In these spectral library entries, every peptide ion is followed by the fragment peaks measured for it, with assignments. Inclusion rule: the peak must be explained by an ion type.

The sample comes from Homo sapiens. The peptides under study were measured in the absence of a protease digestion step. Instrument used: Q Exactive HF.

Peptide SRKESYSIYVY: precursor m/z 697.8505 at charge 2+
  (136.076, 327) <imm(Y)>
  (173.129, 35) <int SI-CO>
  (182.082, 141) <y1>
  (201.124, 23) <int SI>
  (249.161, 21) <int IY-CO>
  (251.104, 17) <int SY>
  (263.140, 140) <y2-H2O>
  (277.156, 28) <int IY>
  (281.151, 155) <y2>
  (588.309, 19) <b5>
  (598.312, 20) <b10-H2O(2+)>
  (723.382, 30) <a6>
  (751.377, 92) <b6>
  (810.413, 17) <a7>
  (820.398, 102) <b7-H2O>
  (838.409, 166) <b7>
  (923.498, 440) <a8>
  (933.482, 130) <b8-H2O>
  (951.493, 589) <b8>
  (1086.561, 667) <a9>
  (1096.546, 162) <b9-H2O>
  (1114.556, 999) <b9>
  (1185.630, 322) <a10>
  (1213.626, 263) <b10>
  (1394.700, 148) <parent>
  (1395.703, 150) <parent isotope>
Confidence in the match: firm

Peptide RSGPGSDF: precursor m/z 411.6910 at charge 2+
  (120.081, 343) <imm(F)>
  (166.087, 393) <y1>
  (203.067, 25) <int SD>
  (244.141, 46) <b2>
  (263.103, 32) <y2-H2O>
  (281.114, 106) <y2>
  (301.163, 160) <b3>
  (357.142, 16) <int PGSD>
  (427.242, 32) <a5>
  (455.238, 206) <b5>
  (514.275, 168) <a6>
  (524.259, 142) <b6-H2O>
  (542.270, 257) <b6>
  (639.287, 84) <b7-H2O>
  (640.271, 61) <b7-NH3>
  (657.297, 999) <b7>
Confidence in the match: firm

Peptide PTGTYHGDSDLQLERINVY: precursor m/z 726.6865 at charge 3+
  (136.076, 46) <imm(Y)>
  (171.113, 22) <a2>
  (182.082, 84) <y1>
  (199.108, 20) <b2>
  (281.150, 19) <y2>
  (657.301, 33) <b6>
  (664.380, 26) <y5>
  (793.423, 102) <y6>
  (829.351, 31) <b8>
  (906.507, 190) <y7>
  (1013.398, 28) <b10-H2O>
  (1016.555, 14) <y8-H2O>
  (1017.540, 29) <y8-NH3>
  (1031.409, 276) <b10>
  (1034.565, 91) <y8>
  (1116.497, 57) <a11>
  (1126.481, 14) <b11-H2O>
  (1144.493, 125) <b11>
  (1147.648, 25) <y9>
  (1244.555, 15) <a12>
  (1254.534, 14) <b12-H2O>
  (1272.550, 144) <b12>
  (1349.707, 14) <y11>
  (1385.635, 12) <b13>
  (1521.756, 27) <y13>
  (1641.788, 16) <y14-NH3>
  (1652.774, 11) <b15-H2O>
  (1658.817, 13) <y14>
  (1670.782, 131) <b15>
  (1755.868, 30) <a16>
  (1783.863, 117) <b16>
  (1869.915, 25) <a17>
  (1879.888, 68) <b17-H2O>
  (1897.907, 999) <b17>
  (1962.932, 21) <y17-NH3>
  (1968.980, 132) <a18>
  (1979.952, 126) <y17>
  (1996.975, 301) <b18>
  (2063.975, 68) <y18-NH3>
  (2080.999, 132) <y18>
Confidence in the match: firm

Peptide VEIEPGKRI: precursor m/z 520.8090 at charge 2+
  (201.124, 114) <a2>
  (215.140, 31) <int EI-CO>
  (229.119, 267) <b2>
  (243.135, 55) <int EI>
  (342.204, 70) <b3>
  (350.212, 17) <y6(2+)>
  (372.178, 12) <int EIE>
  (443.252, 13) <a4>
  (471.246, 37) <b4>
  (473.321, 17) <y4>
  (511.803, 11) <parent-H2O(2+)>
  (553.347, 11) <y5-NH3>
  (570.374, 625) <y5>
  (681.408, 60) <y6-H2O>
  (699.417, 254) <y6>
  (812.502, 581) <y7>
  (909.519, 10) <b8>
  (923.533, 77) <y8-H2O>
  (941.544, 245) <y8>
  (1040.612, 999) <parent>
Confidence in the match: firm